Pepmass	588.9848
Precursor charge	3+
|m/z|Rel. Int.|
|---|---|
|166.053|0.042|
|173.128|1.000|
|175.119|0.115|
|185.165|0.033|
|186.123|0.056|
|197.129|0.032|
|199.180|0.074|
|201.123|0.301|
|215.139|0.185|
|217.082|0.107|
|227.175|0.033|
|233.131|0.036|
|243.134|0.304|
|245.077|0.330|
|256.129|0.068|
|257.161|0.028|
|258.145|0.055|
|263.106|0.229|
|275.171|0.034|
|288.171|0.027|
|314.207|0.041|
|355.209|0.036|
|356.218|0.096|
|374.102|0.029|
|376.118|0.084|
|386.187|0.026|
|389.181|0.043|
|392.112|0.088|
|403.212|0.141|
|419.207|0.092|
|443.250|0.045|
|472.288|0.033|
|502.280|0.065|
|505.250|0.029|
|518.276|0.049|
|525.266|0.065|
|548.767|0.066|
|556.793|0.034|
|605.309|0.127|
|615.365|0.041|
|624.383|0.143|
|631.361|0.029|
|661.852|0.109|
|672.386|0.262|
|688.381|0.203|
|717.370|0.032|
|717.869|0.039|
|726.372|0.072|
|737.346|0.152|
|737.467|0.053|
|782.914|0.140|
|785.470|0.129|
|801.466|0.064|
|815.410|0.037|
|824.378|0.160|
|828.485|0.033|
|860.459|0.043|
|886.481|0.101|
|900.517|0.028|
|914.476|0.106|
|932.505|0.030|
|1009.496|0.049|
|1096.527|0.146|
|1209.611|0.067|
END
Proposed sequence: SILEILSK[Carbamidomethyl]SPDSYQK
Confidence: 0.90
Chemical formula: C78H129N19O27
Monoisotopic mass: 1763.9305 Da
Precursor error: +1.2 ppm
Explained intensity: 53%
Backbone bonds with an ion: 10 of 14
From protein: Serine-protein kinase ATM (ATM, Q13315)
Protein positions: 1403-1417
Taxon: Homo sapiens
Explained peaks: y2 = 275.171 | y4 = 525.266 | y6 = 737.346 | y7 = 824.378 | y8 = 1009.496 | y8 2+ = 505.250 | y9 = 1096.527 | y9 2+ = 548.767 | y10 = 1209.611 | y10 2+ = 605.309 | y11 2+ = 661.852 | y12 2+ = 726.372 | y13 2+ = 782.914 | b2 = 201.123 | b3 = 314.207 | b4 = 443.250 | y2-H2O = 257.161 | y2-NH3 = 258.145 | y12-H2O 2+ = 717.370 | a2 = 173.128 | int IL-CO = 199.180 | int LE-CO = 215.139 | int IL = 227.175 | int LE = 243.134 | int ILE = 356.218 | y12-H2O 2+ M+1 = 717.869

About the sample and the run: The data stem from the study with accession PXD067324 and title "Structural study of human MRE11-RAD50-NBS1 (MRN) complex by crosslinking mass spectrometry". Organism: Homo sapiens. Protease for the digest: trypsin. The peptides were measured on Orbitrap Exploris 480. The peak lists were processed by MaxQuant, which moves fragments of known charge to their 1+ m/z.